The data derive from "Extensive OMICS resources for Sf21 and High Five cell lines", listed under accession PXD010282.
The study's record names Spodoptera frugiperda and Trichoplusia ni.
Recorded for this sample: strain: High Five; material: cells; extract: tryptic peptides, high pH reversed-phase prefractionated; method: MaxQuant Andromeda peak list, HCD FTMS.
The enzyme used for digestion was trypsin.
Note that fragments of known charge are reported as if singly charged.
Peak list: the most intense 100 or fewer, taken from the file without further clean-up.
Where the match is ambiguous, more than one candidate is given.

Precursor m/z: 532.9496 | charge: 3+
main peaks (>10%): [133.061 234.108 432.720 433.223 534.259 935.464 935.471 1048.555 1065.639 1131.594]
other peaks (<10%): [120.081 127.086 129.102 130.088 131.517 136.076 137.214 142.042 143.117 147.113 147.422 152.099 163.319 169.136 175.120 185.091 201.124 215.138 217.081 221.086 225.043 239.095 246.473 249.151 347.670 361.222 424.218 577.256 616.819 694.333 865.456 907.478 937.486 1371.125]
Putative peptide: EHRGDVVAALTTLTN (probable, 90%)
Modified residues: none | Error: +0.1 ppm | Matched intensity: 49% | Backbone bonds with an ion: 6 of 14 | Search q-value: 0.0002 | Observed mass: 1595.827 Da
What each peak is:
133.061,y(1)
215.138,LT internal
217.081,y(2)-NH3
234.108,y(2)
347.670,b(6)++
432.720,b(8)++
616.819,b(12)-H2O++
694.333,b(6)
907.478,a(9)
935.471,b(9)
1048.555,b(10)
1131.594,b(11)-H2O